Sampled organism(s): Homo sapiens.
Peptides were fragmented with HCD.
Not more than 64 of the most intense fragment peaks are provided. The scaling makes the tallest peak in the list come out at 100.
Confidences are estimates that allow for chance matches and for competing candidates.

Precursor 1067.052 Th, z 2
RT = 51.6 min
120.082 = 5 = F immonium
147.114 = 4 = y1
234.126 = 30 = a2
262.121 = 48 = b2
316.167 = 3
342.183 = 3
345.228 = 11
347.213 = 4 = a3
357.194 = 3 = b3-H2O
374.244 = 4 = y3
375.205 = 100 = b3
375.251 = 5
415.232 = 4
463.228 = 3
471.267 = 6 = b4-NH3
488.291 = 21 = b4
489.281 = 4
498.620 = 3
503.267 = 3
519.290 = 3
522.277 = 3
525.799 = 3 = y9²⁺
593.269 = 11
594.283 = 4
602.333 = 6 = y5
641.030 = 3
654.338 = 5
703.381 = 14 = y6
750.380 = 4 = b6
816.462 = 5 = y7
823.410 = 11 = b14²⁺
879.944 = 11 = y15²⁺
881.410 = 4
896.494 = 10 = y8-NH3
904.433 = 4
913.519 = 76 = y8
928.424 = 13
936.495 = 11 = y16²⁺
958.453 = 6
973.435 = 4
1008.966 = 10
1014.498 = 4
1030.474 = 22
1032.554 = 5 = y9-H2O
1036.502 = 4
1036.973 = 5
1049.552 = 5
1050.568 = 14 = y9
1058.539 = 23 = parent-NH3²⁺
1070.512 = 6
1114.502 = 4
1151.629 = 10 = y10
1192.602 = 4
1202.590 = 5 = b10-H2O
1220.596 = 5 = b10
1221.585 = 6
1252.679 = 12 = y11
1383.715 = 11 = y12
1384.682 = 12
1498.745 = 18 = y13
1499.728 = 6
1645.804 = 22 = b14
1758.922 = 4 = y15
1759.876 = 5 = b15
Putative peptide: NFLLFDMTTHPLTNNNIK (confident, 99%)
PTMs: none; Molecular formula: C96H149N25O28S; Calculated monoisotopic mass: 2132.0725 Da; Bonds covered: 15 of 17; Protein match: Golgi phosphoprotein 3 (GOLPH3, Q9H4A6)